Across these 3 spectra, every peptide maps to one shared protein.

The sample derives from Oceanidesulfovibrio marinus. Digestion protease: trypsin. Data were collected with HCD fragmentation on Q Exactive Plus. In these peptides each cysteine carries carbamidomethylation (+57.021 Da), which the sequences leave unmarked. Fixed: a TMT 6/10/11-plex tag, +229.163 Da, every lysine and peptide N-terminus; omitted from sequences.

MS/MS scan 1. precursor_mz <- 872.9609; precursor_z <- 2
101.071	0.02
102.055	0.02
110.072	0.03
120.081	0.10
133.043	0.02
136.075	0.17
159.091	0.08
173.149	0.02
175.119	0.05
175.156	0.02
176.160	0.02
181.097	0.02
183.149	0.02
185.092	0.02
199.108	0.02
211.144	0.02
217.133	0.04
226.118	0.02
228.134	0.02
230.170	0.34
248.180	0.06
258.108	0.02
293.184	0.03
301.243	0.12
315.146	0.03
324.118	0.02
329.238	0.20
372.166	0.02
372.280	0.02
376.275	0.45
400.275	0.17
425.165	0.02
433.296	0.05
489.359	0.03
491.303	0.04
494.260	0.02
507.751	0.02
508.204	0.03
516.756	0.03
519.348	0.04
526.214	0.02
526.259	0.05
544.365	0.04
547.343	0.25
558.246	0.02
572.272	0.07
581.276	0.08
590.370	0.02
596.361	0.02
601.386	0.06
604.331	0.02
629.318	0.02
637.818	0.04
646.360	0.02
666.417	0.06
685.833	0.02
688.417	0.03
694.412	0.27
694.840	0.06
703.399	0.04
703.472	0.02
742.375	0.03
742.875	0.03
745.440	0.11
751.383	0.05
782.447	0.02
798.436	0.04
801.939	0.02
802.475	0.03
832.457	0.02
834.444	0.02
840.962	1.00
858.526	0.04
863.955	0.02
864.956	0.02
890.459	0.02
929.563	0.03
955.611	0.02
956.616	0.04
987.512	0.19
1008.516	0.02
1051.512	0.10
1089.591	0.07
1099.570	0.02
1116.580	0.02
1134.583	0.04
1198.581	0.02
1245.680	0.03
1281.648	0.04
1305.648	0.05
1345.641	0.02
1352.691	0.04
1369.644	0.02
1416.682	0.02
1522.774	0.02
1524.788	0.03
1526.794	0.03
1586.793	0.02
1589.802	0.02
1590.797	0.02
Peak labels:
| m/z | ion |
|---|---|
| 376.275 | y1 |
| 491.303 | y2 |
| 590.370 | y3 |
| 1051.512 | y7 |
| 526.259 | y7++ |
| 1198.581 | y8 |
| 1345.641 | y9 |
| 1416.682 | y10 |
| 329.238 | b1 |
| 400.275 | b2 |
| 547.343 | b3 |
| 694.412 | b4 |
| 1008.516 | b7 |
| 1369.644 | b10 |
| 890.459 | y6-CH4SO |
| 987.512 | y7-CH4SO |
| 494.260 | y7-CH4SO++ |
| 1134.583 | y8-CH4SO |
| 1281.648 | y9-CH4SO |
| 1352.691 | y10-CH4SO |
| 1305.648 | b10-CH4SO |
| 301.243 | a1 |
| 372.280 | a2 |
| 519.348 | a3 |
| 666.417 | a4 |
| 840.962 | precursor-CH4SO++ |
| 863.955 | precursor-H2O++ |
| 120.081 | immonium F |
| 133.043 | immonium C(cam) |
| 230.170 | tag ion |
Shortlist:
  VAFFPGCM[+15.9949]VDK (prob. 99%)

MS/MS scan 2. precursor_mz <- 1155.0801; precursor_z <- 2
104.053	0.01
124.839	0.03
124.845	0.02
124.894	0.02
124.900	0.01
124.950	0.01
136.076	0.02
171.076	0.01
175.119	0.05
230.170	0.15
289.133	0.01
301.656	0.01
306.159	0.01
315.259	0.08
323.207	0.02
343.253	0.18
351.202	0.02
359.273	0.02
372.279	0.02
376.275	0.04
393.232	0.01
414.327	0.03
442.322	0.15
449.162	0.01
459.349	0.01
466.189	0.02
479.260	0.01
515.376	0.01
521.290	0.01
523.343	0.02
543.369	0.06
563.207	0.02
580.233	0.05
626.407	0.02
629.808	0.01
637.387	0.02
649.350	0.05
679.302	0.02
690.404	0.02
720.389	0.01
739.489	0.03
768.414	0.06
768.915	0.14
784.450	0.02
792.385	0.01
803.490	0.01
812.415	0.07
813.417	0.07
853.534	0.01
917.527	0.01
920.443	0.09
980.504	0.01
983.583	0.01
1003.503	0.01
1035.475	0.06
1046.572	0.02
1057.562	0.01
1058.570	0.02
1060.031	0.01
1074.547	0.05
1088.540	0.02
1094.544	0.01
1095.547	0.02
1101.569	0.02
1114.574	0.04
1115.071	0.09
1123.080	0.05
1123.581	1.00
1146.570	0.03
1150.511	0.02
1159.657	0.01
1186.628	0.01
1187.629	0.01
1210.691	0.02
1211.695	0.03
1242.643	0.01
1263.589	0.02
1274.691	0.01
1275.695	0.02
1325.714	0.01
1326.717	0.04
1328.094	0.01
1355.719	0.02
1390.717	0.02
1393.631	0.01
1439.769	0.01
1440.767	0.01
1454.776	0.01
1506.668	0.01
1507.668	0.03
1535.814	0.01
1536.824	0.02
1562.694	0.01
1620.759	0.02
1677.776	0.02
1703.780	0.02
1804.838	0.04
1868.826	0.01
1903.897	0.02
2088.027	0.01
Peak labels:
| m/z | ion |
|---|---|
| 175.119 | y1 |
| 306.159 | y2 |
| 466.189 | y3 |
| 580.233 | y4 |
| 679.302 | y5 |
| 792.385 | y6 |
| 920.443 | y7 |
| 1035.475 | y8 |
| 1263.589 | y10 |
| 1506.668 | y12 |
| 343.253 | b1 |
| 442.322 | b2 |
| 543.369 | b3 |
| 690.404 | b4 |
| 803.490 | b5 |
| 917.527 | b6 |
| 1046.572 | b7 |
| 1159.657 | b8 |
| 1274.691 | b9 |
| 289.133 | y2-NH3 |
| 449.162 | y3-NH3 |
| 563.207 | y4-NH3 |
| 626.407 | b4-CH4SO |
| 739.489 | b5-CH4SO |
| 853.534 | b6-CH4SO |
| 1210.691 | b9-CH4SO |
| 1325.714 | b10-CH4SO |
| 315.259 | a1 |
| 414.327 | a2 |
| 515.376 | a3 |
| 1123.080 | precursor-CH4SO++ |
| 1146.570 | precursor-NH3++ |
| 104.053 | immonium M |
| 230.170 | tag ion |
| 1211.695 | b9-CH4SO isotope |
Shortlist:
  LVTM[+15.9949]LNELDDQLVNCMR (prob. 99%)

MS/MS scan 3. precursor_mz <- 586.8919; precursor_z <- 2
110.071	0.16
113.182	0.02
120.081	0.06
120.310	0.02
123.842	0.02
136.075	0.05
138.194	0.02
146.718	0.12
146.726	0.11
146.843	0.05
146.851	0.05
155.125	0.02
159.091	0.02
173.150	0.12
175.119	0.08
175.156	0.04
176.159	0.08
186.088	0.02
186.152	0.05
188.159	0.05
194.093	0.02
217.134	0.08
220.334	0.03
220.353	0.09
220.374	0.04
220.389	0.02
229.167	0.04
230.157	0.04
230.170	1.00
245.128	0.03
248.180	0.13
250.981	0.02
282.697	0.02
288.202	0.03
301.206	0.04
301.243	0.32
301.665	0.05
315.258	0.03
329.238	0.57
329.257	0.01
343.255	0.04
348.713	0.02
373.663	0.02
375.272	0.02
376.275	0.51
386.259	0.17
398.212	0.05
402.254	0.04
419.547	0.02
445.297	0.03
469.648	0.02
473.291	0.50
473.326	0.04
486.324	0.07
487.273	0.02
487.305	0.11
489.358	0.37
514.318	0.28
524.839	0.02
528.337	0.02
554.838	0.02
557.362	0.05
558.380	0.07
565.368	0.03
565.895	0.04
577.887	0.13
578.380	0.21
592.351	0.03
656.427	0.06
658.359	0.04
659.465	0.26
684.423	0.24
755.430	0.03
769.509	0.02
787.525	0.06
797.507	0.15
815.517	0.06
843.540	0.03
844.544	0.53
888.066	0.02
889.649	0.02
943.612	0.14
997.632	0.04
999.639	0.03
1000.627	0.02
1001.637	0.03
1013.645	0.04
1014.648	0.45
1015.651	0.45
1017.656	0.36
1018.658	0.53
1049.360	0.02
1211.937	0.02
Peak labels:
| m/z | ion |
|---|---|
| 376.275 | y1 |
| 489.358 | y2 |
| 659.465 | y4 |
| 787.525 | y5 |
| 844.544 | y6 |
| 329.238 | b1 |
| 386.259 | b2 |
| 514.318 | b3 |
| 684.423 | b5 |
| 797.507 | b6 |
| 301.243 | a1 |
| 486.324 | a3 |
| 656.427 | a5 |
| 769.509 | a6 |
| 577.887 | precursor-H2O++ |
| 578.380 | precursor-NH3++ |
| 230.170 | tag ion |
Shortlist:
  VGQAVLK (prob. 90%)

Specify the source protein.
Glycolate oxidase iron-sulfur subunit (DQK91_10495, A0A6P1ZFR7).

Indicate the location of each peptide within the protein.
LVTMLNELDDQLVNCMR (7-23), VAFFPGCMVDK (188-198), VGQAVLK (203-209).

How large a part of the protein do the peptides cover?
Coverage: 35 of 427 residues, 8%.